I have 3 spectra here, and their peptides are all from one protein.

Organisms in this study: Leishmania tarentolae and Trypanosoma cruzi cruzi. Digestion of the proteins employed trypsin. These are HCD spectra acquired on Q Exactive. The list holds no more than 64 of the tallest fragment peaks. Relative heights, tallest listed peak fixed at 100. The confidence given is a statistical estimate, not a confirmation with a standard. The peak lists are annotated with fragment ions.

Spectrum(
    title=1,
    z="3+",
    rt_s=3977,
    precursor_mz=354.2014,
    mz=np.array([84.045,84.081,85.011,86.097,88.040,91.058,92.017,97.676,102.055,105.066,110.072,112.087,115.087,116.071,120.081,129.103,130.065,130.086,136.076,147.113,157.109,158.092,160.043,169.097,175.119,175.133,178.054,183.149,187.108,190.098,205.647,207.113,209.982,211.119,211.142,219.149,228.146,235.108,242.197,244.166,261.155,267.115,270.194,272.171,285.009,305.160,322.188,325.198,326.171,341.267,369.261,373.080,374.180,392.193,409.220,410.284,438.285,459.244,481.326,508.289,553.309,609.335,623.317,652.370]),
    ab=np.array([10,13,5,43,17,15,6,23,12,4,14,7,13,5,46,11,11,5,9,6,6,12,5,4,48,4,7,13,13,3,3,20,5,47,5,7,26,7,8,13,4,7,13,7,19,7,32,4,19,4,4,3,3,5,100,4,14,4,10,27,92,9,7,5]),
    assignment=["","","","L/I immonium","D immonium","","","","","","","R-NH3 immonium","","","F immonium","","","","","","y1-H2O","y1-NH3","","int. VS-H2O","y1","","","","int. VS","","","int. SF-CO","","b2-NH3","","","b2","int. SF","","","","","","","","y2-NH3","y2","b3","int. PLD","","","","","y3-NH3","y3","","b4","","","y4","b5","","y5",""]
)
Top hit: ARPLDVSFR - almost certain

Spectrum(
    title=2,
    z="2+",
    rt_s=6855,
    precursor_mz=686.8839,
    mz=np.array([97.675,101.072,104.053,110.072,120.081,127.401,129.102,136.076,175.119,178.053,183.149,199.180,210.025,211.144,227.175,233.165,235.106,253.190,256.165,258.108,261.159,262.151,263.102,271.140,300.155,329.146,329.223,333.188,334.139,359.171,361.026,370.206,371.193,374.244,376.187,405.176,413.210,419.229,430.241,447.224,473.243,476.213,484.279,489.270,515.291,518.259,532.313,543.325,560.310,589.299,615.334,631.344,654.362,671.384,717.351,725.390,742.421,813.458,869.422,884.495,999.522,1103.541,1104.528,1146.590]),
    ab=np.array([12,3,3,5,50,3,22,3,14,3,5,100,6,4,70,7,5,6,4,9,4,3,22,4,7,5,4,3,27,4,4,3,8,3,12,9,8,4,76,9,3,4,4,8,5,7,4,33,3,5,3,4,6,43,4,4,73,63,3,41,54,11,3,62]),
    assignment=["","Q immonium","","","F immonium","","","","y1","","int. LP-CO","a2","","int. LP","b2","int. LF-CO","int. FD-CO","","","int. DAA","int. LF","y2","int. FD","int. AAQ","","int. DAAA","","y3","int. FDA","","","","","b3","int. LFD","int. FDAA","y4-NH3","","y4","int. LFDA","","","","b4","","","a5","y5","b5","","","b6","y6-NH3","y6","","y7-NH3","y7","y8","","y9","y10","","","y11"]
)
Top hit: LLFDAAAQLPASR - almost certain

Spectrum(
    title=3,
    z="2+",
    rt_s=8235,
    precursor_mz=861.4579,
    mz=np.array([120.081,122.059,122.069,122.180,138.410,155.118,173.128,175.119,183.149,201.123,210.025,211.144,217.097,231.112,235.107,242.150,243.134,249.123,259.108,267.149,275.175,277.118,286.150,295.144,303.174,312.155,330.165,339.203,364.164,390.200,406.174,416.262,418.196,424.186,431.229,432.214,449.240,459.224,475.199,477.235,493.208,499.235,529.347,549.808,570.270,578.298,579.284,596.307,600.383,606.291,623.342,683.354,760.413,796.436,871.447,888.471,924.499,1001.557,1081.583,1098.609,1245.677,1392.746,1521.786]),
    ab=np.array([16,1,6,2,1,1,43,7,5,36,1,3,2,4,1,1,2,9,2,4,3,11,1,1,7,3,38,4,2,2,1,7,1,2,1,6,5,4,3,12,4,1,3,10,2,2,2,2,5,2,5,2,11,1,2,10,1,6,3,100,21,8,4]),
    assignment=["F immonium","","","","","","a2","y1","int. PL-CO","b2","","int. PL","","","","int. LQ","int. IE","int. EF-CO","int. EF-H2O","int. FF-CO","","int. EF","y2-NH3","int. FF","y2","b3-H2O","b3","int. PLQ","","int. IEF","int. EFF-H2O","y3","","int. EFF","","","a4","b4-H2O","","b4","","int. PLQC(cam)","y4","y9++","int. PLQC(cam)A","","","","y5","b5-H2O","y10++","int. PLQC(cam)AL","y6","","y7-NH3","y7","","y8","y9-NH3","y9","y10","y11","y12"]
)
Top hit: SIEFFPLQC(cam)ALLQR - almost certain

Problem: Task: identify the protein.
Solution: SAM-dependent MTase RsmB/NOP-type domain-containing protein (LtaPh_1712800, A0A640KE08, Leishmania tarentolae).

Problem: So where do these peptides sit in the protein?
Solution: ARPLDVSFR (299-307), SIEFFPLQCALLQR (555-568), LLFDAAAQLPASR (1130-1142).

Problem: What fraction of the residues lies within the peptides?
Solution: Sequence coverage: 36/1172 residues, 3%.